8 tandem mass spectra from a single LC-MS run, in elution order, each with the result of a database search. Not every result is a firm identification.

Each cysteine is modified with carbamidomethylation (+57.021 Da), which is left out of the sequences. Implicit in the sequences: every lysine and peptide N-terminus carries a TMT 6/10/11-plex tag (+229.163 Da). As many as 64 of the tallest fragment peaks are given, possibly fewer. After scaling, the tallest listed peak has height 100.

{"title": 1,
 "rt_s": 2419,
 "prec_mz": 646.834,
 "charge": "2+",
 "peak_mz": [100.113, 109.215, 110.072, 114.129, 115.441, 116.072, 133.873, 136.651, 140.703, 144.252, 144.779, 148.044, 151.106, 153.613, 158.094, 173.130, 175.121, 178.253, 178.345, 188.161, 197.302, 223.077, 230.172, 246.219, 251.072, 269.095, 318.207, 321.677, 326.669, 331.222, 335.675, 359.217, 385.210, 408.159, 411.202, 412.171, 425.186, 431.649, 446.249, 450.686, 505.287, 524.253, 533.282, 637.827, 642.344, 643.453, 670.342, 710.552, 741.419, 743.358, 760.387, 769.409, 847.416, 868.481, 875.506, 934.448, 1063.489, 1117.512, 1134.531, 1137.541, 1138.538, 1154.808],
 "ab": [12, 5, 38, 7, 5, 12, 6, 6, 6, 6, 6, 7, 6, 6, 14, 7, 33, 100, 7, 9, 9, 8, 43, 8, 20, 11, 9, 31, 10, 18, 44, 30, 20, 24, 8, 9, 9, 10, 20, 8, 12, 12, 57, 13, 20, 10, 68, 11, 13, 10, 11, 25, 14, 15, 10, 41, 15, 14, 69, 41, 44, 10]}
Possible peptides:
* ESSHVVSM[Dioxidation]R	90%
Fragment ions:
m/z 110.072: imm H
m/z 158.094: y1-NH3+
m/z 175.121: y1+
m/z 223.077: int. SM[Dioxidation]-CO
m/z 230.172: whole tag
m/z 251.072: int. SM[Dioxidation]
m/z 326.669: b4-H2O++
m/z 331.222: a1+
m/z 335.675: b4++
m/z 359.217: b1+
m/z 385.210: b5++
m/z 408.159: y3-NH3+
m/z 411.202: int. SSHV
m/z 425.186: y3+
m/z 446.249: b2+
m/z 505.287: a3+
m/z 524.253: y4+
m/z 533.282: b3+
m/z 637.827: prec-H2O++
m/z 642.344: a4+
m/z 670.342: b4+
m/z 741.419: a5+
m/z 743.358: y6-NH3+
m/z 760.387: y6+
m/z 769.409: b5+
m/z 847.416: y7+
m/z 868.481: b6+
m/z 934.448: y8+

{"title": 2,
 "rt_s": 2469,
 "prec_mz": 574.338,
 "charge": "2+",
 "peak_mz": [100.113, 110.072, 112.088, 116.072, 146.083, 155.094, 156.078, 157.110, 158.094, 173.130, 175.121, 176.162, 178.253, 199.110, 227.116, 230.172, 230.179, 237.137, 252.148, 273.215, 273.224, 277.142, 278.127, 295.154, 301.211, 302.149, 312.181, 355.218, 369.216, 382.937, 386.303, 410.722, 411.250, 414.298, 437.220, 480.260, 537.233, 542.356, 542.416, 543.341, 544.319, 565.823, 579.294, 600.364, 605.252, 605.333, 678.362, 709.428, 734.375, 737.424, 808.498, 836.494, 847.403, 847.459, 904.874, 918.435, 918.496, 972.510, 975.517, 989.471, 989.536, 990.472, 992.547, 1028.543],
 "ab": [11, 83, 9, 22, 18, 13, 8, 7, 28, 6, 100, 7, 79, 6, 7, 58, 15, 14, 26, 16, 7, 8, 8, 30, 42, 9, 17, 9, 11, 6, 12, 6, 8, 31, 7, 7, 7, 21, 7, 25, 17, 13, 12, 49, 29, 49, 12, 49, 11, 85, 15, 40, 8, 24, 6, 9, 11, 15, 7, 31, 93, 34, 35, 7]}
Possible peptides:
* ALEGHVHR	99%
Fragment ions:
m/z 110.072: imm H
m/z 112.088: imm R-NH3
m/z 157.110: y1-H2O+
m/z 158.094: y1-NH3+
m/z 175.121: y1+
m/z 230.172: whole tag
m/z 237.137: int. HV
m/z 273.215: a1+
m/z 295.154: y2-NH3+
m/z 301.211: b1+
m/z 312.181: y2+
m/z 369.216: b5++
m/z 386.303: a2+
m/z 411.250: y3+
m/z 414.298: b2+
m/z 437.220: int. LEGH
m/z 543.341: b3+
m/z 565.823: prec-NH3++
m/z 600.364: b4+
m/z 605.333: y5+
m/z 709.428: a5+
m/z 734.375: y6+
m/z 737.424: b5+
m/z 808.498: a6+
m/z 836.494: b6+
m/z 847.459: y7+

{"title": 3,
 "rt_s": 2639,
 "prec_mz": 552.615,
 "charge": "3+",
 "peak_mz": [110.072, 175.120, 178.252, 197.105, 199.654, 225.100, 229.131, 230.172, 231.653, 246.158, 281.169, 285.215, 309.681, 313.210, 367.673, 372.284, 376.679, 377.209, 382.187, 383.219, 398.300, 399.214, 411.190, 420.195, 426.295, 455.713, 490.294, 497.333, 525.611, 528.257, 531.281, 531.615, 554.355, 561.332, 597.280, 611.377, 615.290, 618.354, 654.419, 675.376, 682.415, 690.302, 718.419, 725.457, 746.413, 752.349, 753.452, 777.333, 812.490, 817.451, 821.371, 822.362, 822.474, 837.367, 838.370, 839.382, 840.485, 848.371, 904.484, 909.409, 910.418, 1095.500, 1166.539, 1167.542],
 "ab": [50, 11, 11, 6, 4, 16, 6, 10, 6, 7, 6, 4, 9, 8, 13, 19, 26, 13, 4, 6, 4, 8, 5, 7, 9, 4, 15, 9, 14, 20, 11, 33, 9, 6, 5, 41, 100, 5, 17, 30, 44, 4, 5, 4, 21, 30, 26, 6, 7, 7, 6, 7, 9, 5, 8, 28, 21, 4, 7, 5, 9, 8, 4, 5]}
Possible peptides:
* M[Oxidation]IAGGAASHSEH[Oxidation]AR	75%
* another sequence or form	25%
Fragment ions:
m/z 110.072: imm H
m/z 175.120: y1+
m/z 197.105: int. SH-CO
m/z 225.100: int. SH
m/z 229.131: y2-NH3+
m/z 230.172: whole tag
m/z 246.158: y2+
m/z 367.673: y6-H2O++
m/z 376.679: y6++
m/z 377.209: b1+
m/z 382.187: y3-NH3+
m/z 399.214: y3+
m/z 411.190: y7-H2O++
m/z 420.195: y7++
m/z 426.295: b2-CH4SO+
m/z 455.713: y8++
m/z 490.294: b2+
m/z 497.333: b3-CH4SO+
m/z 528.257: y4+
m/z 531.281: prec-CH4SO+++
m/z 554.355: b4-CH4SO+
m/z 561.332: b3+
m/z 597.280: y5-H2O+
m/z 611.377: b5-CH4SO+
m/z 615.290: y5+
m/z 618.354: b4+
m/z 675.376: b5+
m/z 682.415: b6-CH4SO+
m/z 718.419: a6+
m/z 746.413: b6+
m/z 752.349: y6+
m/z 753.452: b7-CH4SO+
m/z 817.451: b7+
m/z 821.371: y7-H2O+
m/z 822.362: y7-NH3+
m/z 839.382: y7+
m/z 840.485: b8-CH4SO+
m/z 904.484: b8+
m/z 910.418: y8+
m/z 1095.500: y11+
m/z 1166.539: y12+
m/z 1167.542: y12+ 13C

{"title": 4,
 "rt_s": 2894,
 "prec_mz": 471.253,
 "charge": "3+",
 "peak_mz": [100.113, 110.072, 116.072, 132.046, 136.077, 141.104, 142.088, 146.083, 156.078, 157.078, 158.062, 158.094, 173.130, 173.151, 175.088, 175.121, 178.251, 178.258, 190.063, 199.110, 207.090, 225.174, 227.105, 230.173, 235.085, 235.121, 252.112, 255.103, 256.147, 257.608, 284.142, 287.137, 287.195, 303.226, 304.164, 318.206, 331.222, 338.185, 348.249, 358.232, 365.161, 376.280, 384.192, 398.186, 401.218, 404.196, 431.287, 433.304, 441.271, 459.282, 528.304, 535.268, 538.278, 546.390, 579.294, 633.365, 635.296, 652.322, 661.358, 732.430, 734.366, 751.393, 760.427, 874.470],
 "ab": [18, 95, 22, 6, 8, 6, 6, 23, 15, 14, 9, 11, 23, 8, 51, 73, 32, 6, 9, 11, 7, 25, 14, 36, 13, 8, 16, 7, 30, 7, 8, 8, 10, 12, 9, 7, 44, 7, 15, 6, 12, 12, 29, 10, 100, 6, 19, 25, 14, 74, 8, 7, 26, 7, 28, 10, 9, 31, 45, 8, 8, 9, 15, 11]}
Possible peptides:
* TQW[Oxidation]VNHPER	90%
Fragment ions:
m/z 110.072: imm H
m/z 158.094: y1-NH3+
m/z 175.121: y1+
m/z 199.110: int. PE-CO
m/z 227.105: int. PE
m/z 230.173: whole tag
m/z 235.121: int. HP
m/z 252.112: int. NH
m/z 287.137: y2-NH3+
m/z 303.226: a1+
m/z 304.164: y2+
m/z 331.222: b1+
m/z 384.192: y3-NH3+
m/z 401.218: y3+
m/z 431.287: a2+
m/z 441.271: b2-H2O+
m/z 459.282: b2+
m/z 538.278: y4+
m/z 633.365: a3+
m/z 635.296: y5-NH3+
m/z 652.322: y5+
m/z 661.358: b3+
m/z 732.430: a4+
m/z 734.366: y6-NH3+
m/z 751.393: y6+
m/z 760.427: b4+
m/z 874.470: b5+

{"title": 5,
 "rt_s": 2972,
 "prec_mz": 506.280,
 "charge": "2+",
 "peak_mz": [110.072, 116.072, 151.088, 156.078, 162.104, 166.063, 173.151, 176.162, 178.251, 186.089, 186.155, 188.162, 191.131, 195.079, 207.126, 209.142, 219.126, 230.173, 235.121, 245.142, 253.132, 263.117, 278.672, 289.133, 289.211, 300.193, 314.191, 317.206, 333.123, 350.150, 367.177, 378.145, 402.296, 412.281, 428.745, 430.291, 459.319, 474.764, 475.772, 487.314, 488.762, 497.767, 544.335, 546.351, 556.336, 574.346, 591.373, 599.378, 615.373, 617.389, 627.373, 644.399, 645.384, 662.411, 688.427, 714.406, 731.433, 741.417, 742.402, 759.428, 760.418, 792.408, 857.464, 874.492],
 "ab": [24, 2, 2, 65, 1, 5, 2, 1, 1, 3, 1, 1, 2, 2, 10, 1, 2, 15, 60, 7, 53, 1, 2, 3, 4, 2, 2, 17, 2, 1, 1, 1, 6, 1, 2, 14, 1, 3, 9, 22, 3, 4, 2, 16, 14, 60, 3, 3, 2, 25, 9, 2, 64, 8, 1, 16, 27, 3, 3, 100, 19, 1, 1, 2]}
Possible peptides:
* SLGSANPH	99%
Fragment ions:
m/z 110.072: imm H
m/z 156.078: y1+
m/z 186.089: int. AN
m/z 230.173: whole tag
m/z 235.121: y2-H2O+
m/z 253.132: y2+
m/z 289.211: a1+
m/z 317.206: b1+
m/z 350.150: y3-NH3+
m/z 367.177: y3+
m/z 402.296: a2+
m/z 412.281: b2-H2O+
m/z 430.291: b2+
m/z 459.319: a3+
m/z 487.314: b3+
m/z 497.767: prec-NH3++
m/z 546.351: a4+
m/z 556.336: b4-H2O+
m/z 574.346: b4+
m/z 617.389: a5+
m/z 627.373: b5-H2O+
m/z 645.384: b5+
m/z 731.433: a6+
m/z 741.417: b6-H2O+
m/z 742.402: b6-NH3+
m/z 759.428: b6+

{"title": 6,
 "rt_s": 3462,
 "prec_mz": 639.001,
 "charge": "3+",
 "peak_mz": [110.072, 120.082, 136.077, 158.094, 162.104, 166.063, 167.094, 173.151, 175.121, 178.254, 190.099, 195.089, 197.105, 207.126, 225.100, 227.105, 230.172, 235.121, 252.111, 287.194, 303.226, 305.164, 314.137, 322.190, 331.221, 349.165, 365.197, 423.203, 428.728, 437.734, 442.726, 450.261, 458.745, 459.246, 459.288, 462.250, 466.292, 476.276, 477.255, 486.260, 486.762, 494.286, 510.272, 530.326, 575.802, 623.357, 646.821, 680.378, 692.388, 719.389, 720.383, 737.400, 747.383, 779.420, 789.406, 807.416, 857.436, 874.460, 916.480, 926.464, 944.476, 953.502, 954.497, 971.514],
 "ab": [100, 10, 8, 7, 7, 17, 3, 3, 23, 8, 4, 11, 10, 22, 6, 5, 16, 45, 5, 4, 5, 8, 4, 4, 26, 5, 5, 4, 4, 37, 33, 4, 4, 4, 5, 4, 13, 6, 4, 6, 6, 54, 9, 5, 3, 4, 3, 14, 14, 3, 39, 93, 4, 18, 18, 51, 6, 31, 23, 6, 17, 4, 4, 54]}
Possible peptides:
* TYPESHPHGGISTFR	99%
Fragment ions:
m/z 110.072: imm H
m/z 120.082: imm F
m/z 136.077: imm Y
m/z 158.094: y1-NH3+
m/z 167.094: int. HG-CO
m/z 175.121: y1+
m/z 195.089: int. HG
m/z 197.105: int. SH-CO
m/z 207.126: int. HP-CO
m/z 225.100: int. SH
m/z 227.105: int. PE
m/z 230.172: whole tag
m/z 235.121: int. HP
m/z 252.111: int. HGG
m/z 303.226: a1+
m/z 305.164: y2-NH3+
m/z 314.137: int. PES
m/z 322.190: y2+
m/z 331.221: b1+
m/z 349.165: int. PHGG
m/z 365.197: int. HGGI
m/z 428.728: y8-H2O++
m/z 437.734: y8++
m/z 462.250: int. PHGGI
m/z 466.292: a2+
m/z 476.276: b2-H2O+
m/z 477.255: y9-H2O++
m/z 486.260: y9++
m/z 486.762: y9++ 13C
m/z 494.286: b2+
m/z 510.272: y4+
m/z 623.357: y5+
m/z 646.821: b10++
m/z 680.378: y6+
m/z 692.388: a4+
m/z 719.389: y7-H2O+
m/z 720.383: b4+
m/z 737.400: y7+
m/z 779.420: a5+
m/z 789.406: b5-H2O+
m/z 807.416: b5+
m/z 857.436: y8-NH3+
m/z 874.460: y8+
m/z 916.480: a6+
m/z 926.464: b6-H2O+
m/z 944.476: b6+
m/z 953.502: y9-H2O+
m/z 954.497: y9-NH3+
m/z 971.514: y9+

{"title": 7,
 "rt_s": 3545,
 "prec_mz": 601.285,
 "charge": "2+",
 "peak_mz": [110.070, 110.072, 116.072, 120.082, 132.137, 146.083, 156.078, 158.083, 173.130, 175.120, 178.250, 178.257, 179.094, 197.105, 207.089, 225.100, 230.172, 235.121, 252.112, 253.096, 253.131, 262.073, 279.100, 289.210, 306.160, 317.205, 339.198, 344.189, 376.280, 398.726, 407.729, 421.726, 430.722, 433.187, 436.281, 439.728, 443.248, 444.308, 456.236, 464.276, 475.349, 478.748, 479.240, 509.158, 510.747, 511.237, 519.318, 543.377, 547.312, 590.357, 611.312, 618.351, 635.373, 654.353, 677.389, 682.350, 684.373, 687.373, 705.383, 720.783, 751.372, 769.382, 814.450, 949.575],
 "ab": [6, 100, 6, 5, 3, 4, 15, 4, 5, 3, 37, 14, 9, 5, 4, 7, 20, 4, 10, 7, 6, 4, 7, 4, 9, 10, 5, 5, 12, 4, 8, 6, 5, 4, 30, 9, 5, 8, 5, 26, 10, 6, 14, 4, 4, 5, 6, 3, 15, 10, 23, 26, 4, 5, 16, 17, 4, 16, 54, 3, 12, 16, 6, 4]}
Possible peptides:
* SFM[Oxidation]ASHNY	99%
Fragment ions:
m/z 110.072: imm H
m/z 120.082: imm F
m/z 230.172: whole tag
m/z 279.100: y2-NH3+
m/z 289.210: a1+
m/z 317.205: b1+
m/z 433.187: y3+
m/z 436.281: a2+
m/z 464.276: b2+
m/z 510.747: b7++
m/z 547.312: b3-CH4SO+
m/z 611.312: b3+
m/z 618.351: b4-CH4SO+
m/z 654.353: a4+
m/z 682.350: b4+
m/z 705.383: b5-CH4SO+
m/z 751.372: b5-H2O+
m/z 769.382: b5+

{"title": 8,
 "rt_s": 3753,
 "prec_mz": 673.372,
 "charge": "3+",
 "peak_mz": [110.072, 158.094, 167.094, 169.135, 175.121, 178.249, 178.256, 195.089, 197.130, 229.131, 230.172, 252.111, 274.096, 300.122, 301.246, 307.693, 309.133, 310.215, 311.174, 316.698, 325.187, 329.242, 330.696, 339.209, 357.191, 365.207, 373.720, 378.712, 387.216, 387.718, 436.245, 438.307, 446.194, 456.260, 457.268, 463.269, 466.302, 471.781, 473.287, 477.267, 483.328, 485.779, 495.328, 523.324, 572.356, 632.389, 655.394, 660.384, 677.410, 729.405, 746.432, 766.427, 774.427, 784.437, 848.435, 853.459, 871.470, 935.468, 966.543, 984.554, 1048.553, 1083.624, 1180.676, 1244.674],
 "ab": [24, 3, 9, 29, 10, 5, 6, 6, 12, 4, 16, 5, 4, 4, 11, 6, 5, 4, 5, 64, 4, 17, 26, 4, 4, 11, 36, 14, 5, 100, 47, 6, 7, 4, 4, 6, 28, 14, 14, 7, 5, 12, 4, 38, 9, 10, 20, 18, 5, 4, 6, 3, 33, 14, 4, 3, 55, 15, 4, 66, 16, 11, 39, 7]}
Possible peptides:
* VHGHNPVLSEM[Oxidation]VVGAAR	99%
Fragment ions:
m/z 110.072: imm H
m/z 158.094: y1-NH3+
m/z 167.094: int. HG-CO
m/z 169.135: int. PV-CO
m/z 175.121: y1+
m/z 195.089: int. HG
m/z 197.130: int. PV
m/z 229.131: y2-NH3+
m/z 230.172: whole tag
m/z 252.111: int. HN
m/z 301.246: a1+
m/z 309.133: int. GHN
m/z 310.215: int. PVL
m/z 311.174: int. NPV
m/z 329.242: b1+
m/z 330.696: b4++
m/z 357.191: y4-NH3+
m/z 378.712: b5-H2O++
m/z 387.718: b5++
m/z 436.245: b6++
m/z 438.307: a2+
m/z 446.194: int. HGHN
m/z 456.260: y5-NH3+
m/z 466.302: b2+
m/z 473.287: y5+
m/z 477.267: b7-NH3++
m/z 485.779: b7++
m/z 495.328: a3+
m/z 523.324: b3+
m/z 572.356: y6+
m/z 632.389: a4+
m/z 655.394: y7-CH4SO+
m/z 660.384: b4+
m/z 746.432: a5+
m/z 774.427: b5+
m/z 784.437: y8-CH4SO+
m/z 848.435: y8+
m/z 871.470: y9-CH4SO+
m/z 935.468: y9+
m/z 984.554: y10-CH4SO+
m/z 1048.553: y10+
m/z 1083.624: y11-CH4SO+
m/z 1180.676: y12-CH4SO+
m/z 1244.674: y12+

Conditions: The biological source of the sample is Desulfitobacterium hafniense DCB-2. Conditions of this sample: strain: DCB-2; material: cells; extract: OFF-Gel peptide fraction; fraction: 10. The protein sample was treated with trypsin for digestion. The mass spectrometer used was Orbitrap Fusion Lumos, with HCD as the fragmentation method.